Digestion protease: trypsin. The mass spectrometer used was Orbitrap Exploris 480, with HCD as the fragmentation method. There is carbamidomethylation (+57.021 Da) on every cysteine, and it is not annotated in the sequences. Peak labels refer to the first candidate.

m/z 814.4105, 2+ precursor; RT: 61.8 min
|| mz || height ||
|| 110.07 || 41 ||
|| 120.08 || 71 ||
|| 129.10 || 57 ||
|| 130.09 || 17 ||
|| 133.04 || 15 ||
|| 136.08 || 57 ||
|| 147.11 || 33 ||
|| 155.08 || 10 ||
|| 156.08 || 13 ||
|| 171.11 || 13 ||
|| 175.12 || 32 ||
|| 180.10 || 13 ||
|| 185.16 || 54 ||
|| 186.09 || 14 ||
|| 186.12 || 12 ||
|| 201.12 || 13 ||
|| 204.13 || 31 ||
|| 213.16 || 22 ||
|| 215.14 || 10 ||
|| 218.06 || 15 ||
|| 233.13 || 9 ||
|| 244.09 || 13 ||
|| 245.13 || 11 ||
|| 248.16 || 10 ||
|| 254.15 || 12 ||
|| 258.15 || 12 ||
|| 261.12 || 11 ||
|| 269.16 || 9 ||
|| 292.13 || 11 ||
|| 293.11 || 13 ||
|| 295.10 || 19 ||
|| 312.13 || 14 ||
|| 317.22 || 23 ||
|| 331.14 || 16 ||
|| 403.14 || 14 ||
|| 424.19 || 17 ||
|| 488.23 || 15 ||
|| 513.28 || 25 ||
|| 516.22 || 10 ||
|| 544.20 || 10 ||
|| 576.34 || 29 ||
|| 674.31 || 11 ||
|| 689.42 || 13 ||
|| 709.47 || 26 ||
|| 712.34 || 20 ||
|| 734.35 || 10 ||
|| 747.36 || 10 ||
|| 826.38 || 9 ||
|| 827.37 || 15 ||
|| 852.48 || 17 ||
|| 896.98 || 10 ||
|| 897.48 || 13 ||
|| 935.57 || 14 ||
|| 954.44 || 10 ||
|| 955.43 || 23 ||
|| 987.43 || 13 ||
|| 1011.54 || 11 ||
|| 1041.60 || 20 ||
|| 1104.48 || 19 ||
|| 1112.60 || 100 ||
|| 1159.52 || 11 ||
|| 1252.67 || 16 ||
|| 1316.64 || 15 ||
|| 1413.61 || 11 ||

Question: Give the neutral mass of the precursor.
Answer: The value is 1626.806 Da, the product of (m/z − 1.00728) and 2.

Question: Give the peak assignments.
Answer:
147.11 → y_1
248.16 → y_2
576.34 → y_6
689.42 → y_7
852.48 → y_8
1112.60 → y_10
186.09 → b_2
403.14 → b_4
516.22 → b_5
129.10 → y_1-H2O
130.09 → y_1-NH3
488.23 → a_5
331.14 → CGL internal
424.19 → PYY internal
133.04 → imm(C(cam))
136.08 → imm(Y)

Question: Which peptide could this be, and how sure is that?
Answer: {"ANCGLPYYIGGTITK": 0.99}

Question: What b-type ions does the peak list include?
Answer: b2, b4 and b5.

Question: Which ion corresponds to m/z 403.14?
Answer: Identity of m/z 403.14: b_4 - the first 4 residues (ANCG), charge 1+.

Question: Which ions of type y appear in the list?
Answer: y1, y2, y6, y7, y8 and y10.